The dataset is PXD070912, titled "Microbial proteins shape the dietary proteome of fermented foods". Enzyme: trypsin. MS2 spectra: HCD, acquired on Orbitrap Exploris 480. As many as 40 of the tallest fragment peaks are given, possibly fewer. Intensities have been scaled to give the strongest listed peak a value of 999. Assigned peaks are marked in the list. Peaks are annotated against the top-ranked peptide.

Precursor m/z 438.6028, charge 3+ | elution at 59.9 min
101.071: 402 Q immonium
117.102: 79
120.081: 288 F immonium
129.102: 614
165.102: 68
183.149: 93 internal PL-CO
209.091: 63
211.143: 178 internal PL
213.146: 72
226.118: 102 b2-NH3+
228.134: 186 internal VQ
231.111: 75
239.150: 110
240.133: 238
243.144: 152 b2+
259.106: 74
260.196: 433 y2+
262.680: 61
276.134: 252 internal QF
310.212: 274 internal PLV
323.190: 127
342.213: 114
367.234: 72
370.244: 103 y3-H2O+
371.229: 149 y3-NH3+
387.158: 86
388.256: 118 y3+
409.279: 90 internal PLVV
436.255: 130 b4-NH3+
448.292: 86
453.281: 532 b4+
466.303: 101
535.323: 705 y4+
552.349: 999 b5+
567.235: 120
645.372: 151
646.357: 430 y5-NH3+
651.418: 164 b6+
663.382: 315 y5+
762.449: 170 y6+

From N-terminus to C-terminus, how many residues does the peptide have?
Residue count: 11.

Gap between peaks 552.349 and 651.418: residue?
That is a gap of 99.069, so it matches valine (V) (residue mass 99.068).

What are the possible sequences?
NKPLVVQFQKL 99%